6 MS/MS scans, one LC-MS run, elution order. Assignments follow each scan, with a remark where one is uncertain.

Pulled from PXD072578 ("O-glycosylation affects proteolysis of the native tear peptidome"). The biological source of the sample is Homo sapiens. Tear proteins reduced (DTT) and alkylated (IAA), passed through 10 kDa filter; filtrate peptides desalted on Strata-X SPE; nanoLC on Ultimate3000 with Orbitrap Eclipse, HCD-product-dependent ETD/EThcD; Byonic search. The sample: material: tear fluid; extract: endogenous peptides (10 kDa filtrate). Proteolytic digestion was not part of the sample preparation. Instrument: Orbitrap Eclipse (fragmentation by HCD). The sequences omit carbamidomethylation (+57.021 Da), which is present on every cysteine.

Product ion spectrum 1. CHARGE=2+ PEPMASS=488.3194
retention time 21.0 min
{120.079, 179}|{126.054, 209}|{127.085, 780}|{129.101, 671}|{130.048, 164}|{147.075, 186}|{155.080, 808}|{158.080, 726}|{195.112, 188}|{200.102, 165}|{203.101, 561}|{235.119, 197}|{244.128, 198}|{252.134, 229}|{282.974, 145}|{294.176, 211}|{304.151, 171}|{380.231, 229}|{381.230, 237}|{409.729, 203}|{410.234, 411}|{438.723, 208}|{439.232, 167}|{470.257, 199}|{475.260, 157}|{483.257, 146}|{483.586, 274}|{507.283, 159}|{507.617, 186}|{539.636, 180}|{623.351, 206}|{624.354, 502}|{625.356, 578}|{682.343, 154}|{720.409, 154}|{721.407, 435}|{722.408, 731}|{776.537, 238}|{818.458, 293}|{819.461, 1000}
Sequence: AQKLLKKF - 60%
Neutral mass: 974.624 Da
Marked peaks: 294.176: y2, 776.537: y6, 200.102: b2, 120.079: immonium F

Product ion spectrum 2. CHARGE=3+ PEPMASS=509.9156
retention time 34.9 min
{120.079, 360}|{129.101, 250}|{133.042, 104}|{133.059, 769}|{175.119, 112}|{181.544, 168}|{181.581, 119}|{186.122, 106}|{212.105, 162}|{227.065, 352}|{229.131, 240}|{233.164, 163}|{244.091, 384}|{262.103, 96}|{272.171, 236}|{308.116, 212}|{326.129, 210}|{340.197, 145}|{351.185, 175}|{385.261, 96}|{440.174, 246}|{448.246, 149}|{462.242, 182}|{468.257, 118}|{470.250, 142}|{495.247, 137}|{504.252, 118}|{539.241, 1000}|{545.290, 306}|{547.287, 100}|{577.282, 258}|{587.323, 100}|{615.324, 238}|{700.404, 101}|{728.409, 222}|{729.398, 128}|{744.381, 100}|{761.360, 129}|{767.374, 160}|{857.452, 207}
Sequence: GMHGGVPGGKQFIEN - 90%
PTMs: none | Calculated mass: 1526.7300 Da | Error: -3.3 ppm | Neutral mass: 1526.725 Da | Residues whose order the peaks leave open: G1-H3, P7-F12
Marked peaks: 133.059: y1, 262.103: y2, 495.247: y9++, 326.129: b3, 440.174: b5, 539.241: b6, 577.282: b12++, 244.091: y2-H2O, 504.252: y4-H2O, 308.116: b3-H2O, 186.122: GK internal, 340.197: PGGK internal, 468.257: PGGKQ internal, 615.324: PGGKQF internal, 120.079: immonium F

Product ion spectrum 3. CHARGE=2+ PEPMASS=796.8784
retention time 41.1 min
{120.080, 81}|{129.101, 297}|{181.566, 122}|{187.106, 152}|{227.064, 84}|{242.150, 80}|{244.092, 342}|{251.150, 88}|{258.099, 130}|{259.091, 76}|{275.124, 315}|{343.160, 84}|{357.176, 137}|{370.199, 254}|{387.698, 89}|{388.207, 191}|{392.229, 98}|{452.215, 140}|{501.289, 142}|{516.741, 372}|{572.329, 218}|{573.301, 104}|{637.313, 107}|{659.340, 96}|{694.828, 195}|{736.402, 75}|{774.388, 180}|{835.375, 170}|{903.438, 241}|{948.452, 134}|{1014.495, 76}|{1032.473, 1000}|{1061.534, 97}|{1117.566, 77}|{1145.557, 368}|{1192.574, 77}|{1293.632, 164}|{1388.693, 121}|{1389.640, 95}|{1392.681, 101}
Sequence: HHLLASDEEIQDVS - 99%
PTMs: none | Calculated mass: 1591.7478 Da | Error: -3.5 ppm | Neutral mass: 1591.742 Da | Residues whose order the peaks leave open: S6-D7, V13-S14
Marked peaks: 275.124: b2, 388.207: b3, 501.289: b4, 572.329: b5, 774.388: b7, 387.698: b7++, 903.438: b8, 452.215: b8++, 1032.473: b9, 516.741: b9++, 1145.557: b10, 637.313: b11++, 694.828: b12++, 187.106: y2-H2O, 370.199: b3-H2O, 1117.566: a10, 242.150: IQ internal, 244.092: QD internal, 251.150: HL internal, 259.091: EE internal, 343.160: QDV internal, 357.176: IQD internal

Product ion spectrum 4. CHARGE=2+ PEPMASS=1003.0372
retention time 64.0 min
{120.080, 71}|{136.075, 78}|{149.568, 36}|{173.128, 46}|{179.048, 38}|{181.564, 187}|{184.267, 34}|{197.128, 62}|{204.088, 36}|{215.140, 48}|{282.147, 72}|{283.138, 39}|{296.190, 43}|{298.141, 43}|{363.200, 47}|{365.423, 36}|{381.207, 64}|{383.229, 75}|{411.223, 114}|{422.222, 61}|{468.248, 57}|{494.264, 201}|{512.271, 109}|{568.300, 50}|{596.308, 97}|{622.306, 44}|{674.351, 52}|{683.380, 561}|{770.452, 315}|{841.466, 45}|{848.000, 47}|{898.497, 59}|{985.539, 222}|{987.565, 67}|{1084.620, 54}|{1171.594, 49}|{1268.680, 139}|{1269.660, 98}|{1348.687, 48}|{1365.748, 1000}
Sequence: [-17.0265]-QSVLTQPPSVSGAPGQRVTI - 90%
PTMs: cyclisation to pyroglutamate on the N-terminus | Calculated mass: 2004.0640 Da | Error: -2.1 ppm | Neutral mass: 2004.060 Da | Residues whose order the peaks leave open: Q1-V3, P8-S9, G12-A13, P14-I20
Marked peaks: 770.452: y7, 898.497: y9, 985.539: y10, 1084.620: y11, 1268.680: y13, 1365.748: y14, 683.380: y14++, 298.141: b3, 411.223: b4, 512.271: b5, 215.140: y2-H2O, 494.264: b5-H2O, 383.229: a4, 283.138: PGQ internal, 468.248: PPSVS internal

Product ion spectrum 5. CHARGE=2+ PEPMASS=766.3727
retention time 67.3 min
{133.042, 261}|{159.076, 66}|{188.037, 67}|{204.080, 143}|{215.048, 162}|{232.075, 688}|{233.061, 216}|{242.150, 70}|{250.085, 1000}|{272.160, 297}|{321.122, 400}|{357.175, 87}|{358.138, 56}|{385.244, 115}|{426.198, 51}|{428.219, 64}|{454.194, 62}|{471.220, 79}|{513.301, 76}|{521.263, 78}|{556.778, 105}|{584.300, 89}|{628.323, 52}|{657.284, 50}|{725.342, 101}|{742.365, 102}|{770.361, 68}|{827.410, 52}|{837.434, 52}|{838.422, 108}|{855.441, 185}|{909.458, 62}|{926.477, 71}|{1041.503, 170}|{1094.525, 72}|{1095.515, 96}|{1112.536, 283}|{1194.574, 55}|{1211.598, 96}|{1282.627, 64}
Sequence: SALLQDNIADAVACA - 99%
PTMs: only the fixed ones | Calculated mass: 1530.7348 Da | Error: -2.6 ppm | Neutral mass: 1530.731 Da | Residues whose order the peaks leave open: S1-A2, A11-V12, C14-A15
Marked peaks: 250.085: y2, 321.122: y3, 159.076: b2, 272.160: b3, 385.244: b4, 513.301: b5, 628.323: b6, 742.365: b7, 855.441: b8, 926.477: b9, 1041.503: b10, 232.075: y2-H2O, 725.342: b7-NH3, 837.434: b8-H2O, 838.422: b8-NH3, 909.458: b9-NH3, 1095.515: b11-NH3, 242.150: LQ internal, 357.175: LQD internal, 471.220: LQDN internal, 133.042: immonium C(cam)

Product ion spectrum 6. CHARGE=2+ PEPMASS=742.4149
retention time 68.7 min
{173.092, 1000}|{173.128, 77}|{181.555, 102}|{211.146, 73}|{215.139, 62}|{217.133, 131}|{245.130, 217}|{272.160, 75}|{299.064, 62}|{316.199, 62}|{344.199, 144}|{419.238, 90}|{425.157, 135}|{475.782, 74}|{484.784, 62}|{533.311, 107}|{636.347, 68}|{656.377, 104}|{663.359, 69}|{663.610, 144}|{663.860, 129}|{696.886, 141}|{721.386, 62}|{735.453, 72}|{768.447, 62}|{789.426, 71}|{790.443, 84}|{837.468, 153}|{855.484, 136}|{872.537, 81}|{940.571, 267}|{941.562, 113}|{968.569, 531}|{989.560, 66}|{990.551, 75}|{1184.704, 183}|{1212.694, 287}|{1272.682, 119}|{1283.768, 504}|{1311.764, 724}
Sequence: SRLNSPLSLPFVPG - 90%
PTMs: none | Calculated mass: 1482.8195 Da | Error: -2.8 ppm | Neutral mass: 1482.815 Da | Residues whose order the peaks leave open: S1-L7, P13-G14
Marked peaks: 173.092: y2, 272.160: y3, 768.447: b7, 855.484: b8, 968.569: b9, 484.784: b9++, 533.311: b10++, 1212.694: b11, 1311.764: b12, 656.377: b12++, 837.468: b8-H2O, 419.238: b8-H2O++, 475.782: b9-H2O++, 940.571: a9, 1283.768: a12, 211.146: PL internal, 245.130: PF internal, 344.199: PFV internal